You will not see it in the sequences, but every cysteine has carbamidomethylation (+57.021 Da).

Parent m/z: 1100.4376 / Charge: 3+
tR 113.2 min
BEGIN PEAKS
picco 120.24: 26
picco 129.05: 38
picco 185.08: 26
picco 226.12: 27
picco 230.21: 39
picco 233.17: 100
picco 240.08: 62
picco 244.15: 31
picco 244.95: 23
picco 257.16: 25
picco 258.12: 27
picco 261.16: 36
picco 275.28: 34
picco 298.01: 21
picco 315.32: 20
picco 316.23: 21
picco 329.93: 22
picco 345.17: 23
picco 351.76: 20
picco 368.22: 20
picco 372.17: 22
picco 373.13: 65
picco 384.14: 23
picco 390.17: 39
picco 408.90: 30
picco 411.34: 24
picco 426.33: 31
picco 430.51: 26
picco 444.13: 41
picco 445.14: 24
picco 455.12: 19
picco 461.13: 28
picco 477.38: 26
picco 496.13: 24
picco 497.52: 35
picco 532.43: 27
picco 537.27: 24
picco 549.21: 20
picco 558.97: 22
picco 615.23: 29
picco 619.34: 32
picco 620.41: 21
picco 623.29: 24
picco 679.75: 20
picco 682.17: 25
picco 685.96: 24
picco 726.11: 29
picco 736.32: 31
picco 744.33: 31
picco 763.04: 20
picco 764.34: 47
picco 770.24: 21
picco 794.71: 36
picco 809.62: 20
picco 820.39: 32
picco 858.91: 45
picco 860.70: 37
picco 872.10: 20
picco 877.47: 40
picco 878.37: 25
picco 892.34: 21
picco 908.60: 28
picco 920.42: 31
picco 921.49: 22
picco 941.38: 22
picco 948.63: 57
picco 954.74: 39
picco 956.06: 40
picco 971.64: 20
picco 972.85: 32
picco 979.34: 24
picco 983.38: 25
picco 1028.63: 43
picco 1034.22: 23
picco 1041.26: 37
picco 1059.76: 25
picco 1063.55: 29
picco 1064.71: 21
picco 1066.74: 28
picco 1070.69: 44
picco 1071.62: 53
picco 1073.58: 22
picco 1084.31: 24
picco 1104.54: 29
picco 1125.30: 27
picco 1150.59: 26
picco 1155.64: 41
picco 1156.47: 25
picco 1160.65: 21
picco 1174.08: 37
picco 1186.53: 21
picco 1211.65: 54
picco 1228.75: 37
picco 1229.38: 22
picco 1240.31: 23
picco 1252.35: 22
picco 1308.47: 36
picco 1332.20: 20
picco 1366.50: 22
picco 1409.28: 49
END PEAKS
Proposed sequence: FIEAT(+79.97)KES(+79.97)DEDSDADEFFDAEEAASDKK, medium, 70%; alternatively FIEATKES(+79.97)DEDS(+79.97)DADEFFDAEEAASDKK, very low, 15%; alternatively FIEAT(+79.97)KESDEDS(+79.97)DADEFFDAEEAASDKK, very low, 10%
Assigned peaks (best match): a2 (233.17) | y9 (948.63) | y8 (877.47) | b3 or y3 (390.17) | b2 (261.16) | y2 (275.28) | y6 (619.34) | y10 (1063.55) | b4 (461.13) | y10 2+ (532.43) | y4 (477.38) | y8 isotope (878.37) | y2-H2O (257.16) | b3-H2O or y3-H2O (372.17) | y10 isotope (1064.71) | b6 (770.24) | b22-H2O 2+ (1332.20)

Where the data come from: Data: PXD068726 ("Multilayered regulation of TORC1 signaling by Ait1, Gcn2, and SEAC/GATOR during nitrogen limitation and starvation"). The sample was prepared from Saccharomyces cerevisiae. Protease: trypsin. The measurements were made on Orbitrap Fusion Lumos. Fragment masses are of low resolution, good to about 0.5 m/z.